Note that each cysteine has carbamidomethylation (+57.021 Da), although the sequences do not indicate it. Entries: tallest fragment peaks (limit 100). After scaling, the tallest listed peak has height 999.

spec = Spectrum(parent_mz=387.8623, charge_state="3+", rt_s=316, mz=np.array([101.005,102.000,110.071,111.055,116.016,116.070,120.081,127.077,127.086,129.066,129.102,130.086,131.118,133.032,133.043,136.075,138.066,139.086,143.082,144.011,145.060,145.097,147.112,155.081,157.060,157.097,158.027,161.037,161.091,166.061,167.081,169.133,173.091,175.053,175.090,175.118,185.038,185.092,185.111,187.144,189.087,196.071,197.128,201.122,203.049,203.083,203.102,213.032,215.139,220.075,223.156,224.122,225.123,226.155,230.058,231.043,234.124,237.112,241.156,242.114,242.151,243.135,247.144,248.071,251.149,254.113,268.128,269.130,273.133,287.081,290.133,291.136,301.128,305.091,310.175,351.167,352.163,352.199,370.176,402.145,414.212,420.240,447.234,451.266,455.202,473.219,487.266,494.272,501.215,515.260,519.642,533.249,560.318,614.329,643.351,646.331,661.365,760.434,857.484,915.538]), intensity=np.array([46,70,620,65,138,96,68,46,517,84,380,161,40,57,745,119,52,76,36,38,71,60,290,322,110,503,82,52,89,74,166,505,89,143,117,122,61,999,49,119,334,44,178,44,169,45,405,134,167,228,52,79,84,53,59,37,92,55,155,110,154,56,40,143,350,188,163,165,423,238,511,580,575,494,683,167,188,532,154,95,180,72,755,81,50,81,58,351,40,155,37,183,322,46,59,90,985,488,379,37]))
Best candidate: CSGPVTLHYK
Probability: 99%
Also possible: n/a
Mods: only the fixed ones
Elemental formula: C51H80N14O15S
Calculated monoisotopic mass: 1160.5648 Da
Precursor mass error: +0.2 ppm
Matched intensity: 42%
Backbone bonds with an ion: 8 of 9
Observed mass: 1160.565 Da
Residues the ladder does not order: C1-S2
Fragment assignments: 147.112 -> y1 | 310.175 -> y2 | 447.234 -> y3 | 224.122 -> y3^2+ | 560.318 -> y4 | 661.365 -> y5 | 760.434 -> y6 | 857.484 -> y7 | 248.071 -> b2 | 305.091 -> b3 | 402.145 -> b4 | 501.215 -> b5 | 129.102 -> y1-18 | 130.086 -> y1-17 | 643.351 -> y5-18 | 420.240 -> y7-18^2+ | 230.058 -> b2-18 | 287.081 -> b3-18 | 133.043 -> a1 | 220.075 -> a2 | 473.219 -> a5 | 242.114 -> int. SGP | 352.199 -> int. TLH | 414.212 -> int. LHY | 451.266 -> int. VTLH | 515.260 -> int. TLHY | 110.071 -> immonium H | 136.075 -> immonium Y

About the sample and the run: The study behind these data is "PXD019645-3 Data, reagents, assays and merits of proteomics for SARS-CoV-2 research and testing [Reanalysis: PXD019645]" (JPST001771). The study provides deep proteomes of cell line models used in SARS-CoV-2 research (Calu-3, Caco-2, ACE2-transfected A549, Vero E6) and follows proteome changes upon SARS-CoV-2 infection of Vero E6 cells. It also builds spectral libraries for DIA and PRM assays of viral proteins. Cell lysates digested, peptides fractionated into many fractions (possibly stable isotope labelled), analysed by LC-MS/MS on an Orbitrap Fusion Lumos; reanalysed with MaxQuant. Conditions of this sample: material: cells. Protein cleavage by trypsin. Acquisition instrument: Orbitrap Fusion Lumos.